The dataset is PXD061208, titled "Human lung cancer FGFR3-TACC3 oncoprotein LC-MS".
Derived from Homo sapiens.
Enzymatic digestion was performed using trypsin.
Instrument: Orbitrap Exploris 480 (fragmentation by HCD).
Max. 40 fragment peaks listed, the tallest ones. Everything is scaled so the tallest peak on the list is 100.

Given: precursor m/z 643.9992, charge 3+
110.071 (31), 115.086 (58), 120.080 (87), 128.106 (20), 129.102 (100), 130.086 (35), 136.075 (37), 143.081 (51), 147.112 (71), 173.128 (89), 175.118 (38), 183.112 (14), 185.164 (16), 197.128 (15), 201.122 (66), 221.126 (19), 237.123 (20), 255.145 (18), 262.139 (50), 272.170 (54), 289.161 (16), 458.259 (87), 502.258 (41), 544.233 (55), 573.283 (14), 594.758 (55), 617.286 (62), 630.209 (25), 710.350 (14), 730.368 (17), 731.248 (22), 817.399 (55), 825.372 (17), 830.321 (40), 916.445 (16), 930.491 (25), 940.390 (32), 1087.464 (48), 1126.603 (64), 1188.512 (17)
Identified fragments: [(175.12, "y(1)"), (272.17, "y(2)"), (502.26, "y(4)"), (617.29, "y(5)"), (730.37, "y(6)"), (817.40, "y(7)"), (930.49, "y(8)"), (1126.60, "y(10)"), (143.08, "b(2)"), (255.15, "y(2)-NH3"), (115.09, "a(2)")]
Likeliest peptide: AASDIW[Dioxidation]KPVLSIDTEPR
How sure: likely, 80%
Other contenders: something else - long shot, 20%
Measured neutral mass: 1928.976 Da